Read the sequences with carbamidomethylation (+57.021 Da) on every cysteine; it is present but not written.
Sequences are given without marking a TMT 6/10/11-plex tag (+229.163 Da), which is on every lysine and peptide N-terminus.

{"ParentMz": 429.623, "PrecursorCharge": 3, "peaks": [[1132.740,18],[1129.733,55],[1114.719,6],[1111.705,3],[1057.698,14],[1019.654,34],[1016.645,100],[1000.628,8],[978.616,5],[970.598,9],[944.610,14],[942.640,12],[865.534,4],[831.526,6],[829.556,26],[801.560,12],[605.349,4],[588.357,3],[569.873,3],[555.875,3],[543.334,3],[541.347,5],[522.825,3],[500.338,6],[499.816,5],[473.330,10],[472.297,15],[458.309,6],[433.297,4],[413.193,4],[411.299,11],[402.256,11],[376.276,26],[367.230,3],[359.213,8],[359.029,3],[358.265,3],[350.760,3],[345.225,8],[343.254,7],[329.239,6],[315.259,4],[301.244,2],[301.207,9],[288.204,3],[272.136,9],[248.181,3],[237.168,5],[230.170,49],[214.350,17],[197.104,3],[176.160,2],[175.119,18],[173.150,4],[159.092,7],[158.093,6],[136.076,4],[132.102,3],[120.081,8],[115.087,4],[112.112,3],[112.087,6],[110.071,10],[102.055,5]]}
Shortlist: {"LEKLGLR": "fairly high, 90%"}
Formula: C53[13C]8H109N13[15N]2O14 | Monoisotopic mass: 1285.8488 Da | Bond coverage: 6 of 6 | Neutral mass: 1285.847 Da | Order not shown by the fragments: none
Matched peaks: immonium E 102.055; immonium R-NH3 112.087; y1-NH3 158.093; y1 175.119; tag ion 230.170; y2 288.204; a1 315.259; b1 343.254; y3 345.225; y4 458.309; b2 472.297; b5++ 500.338; a3 801.560; b3 829.556; b4 942.640; y6 944.610

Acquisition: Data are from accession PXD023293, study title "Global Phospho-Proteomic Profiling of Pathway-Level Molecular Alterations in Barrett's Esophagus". Taxon: Homo sapiens. Proteolytic enzyme: trypsin. Recorded on Q Exactive HF-X. Fragment peaks have been charge-reduced to 1+ wherever their charge could be determined.